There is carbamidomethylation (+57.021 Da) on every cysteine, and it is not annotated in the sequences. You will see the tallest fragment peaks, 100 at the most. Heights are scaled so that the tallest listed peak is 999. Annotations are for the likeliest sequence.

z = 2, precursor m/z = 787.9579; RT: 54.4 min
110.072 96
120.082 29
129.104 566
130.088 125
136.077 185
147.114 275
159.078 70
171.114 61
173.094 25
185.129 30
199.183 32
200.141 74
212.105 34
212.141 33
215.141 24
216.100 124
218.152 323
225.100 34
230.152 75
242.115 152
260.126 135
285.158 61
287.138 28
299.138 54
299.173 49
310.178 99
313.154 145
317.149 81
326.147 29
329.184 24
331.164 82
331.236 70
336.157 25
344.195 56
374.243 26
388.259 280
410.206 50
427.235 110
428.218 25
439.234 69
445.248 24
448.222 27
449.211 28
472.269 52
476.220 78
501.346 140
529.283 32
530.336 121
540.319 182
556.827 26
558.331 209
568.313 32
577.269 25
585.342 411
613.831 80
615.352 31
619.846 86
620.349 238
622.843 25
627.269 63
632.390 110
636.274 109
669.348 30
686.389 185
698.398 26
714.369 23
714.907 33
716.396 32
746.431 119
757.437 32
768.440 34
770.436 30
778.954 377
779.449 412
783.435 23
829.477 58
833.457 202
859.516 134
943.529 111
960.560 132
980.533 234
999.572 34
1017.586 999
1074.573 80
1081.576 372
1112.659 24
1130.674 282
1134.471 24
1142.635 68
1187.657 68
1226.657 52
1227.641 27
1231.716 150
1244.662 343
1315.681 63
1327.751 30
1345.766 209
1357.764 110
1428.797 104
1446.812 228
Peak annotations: 147.114 is y1; 218.152 is y2; 331.236 is y3; 388.259 is y4; 501.346 is y5; 632.390 is y6; 746.431 is y7; 859.516 is y8; 960.560 is y9; 1017.586 is y10; 1130.674 is y11; 1231.716 is y12; 1345.766 is y13; 1446.812 is y14; 230.152 is b2; 344.195 is b3; 445.248 is b4; 558.331 is b5; 615.352 is b6; 716.396 is b7; 829.477 is b8; 943.529 is b9; 472.269 is b9++; 1074.573 is b10; 1187.657 is b11; 622.843 is b12++; 1357.764 is b13; 1428.797 is b14; 714.907 is b14++; 129.104 is y1-H2O; 130.088 is y1-NH3; 200.141 is y2-H2O; 999.572 is y10-H2O; 1112.659 is y11-H2O; 1327.751 is y13-H2O; 212.141 is b2-H2O; 427.235 is b4-H2O; 428.218 is b4-NH3; 540.319 is b5-H2O; 1226.657 is b12-H2O; 1227.641 is b12-NH3; 613.831 is b12-H2O++; 530.336 is a5; 778.954 is parent-H2O++; 779.449 is parent-NH3++; 159.078 is internal GT; 171.114 is internal IG; 185.129 is internal LA; 215.141 is internal TI; 216.100 is internal TN; 299.138 is internal TNT-H2O; 317.149 is internal TNT; 329.184 is internal NTI
Candidate: KTNTIGTLNMLGLAK, 0.99
Modified residues: none
Monoisotopic mass: 1573.8862 Da
Matched intensity: 63%
Bond coverage: 14 of 14
Protein's organism: Homo sapiens
Neutral mass: 1573.901 Da

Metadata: Sample origin: Homo sapiens. The experiment used HCD for fragmentation.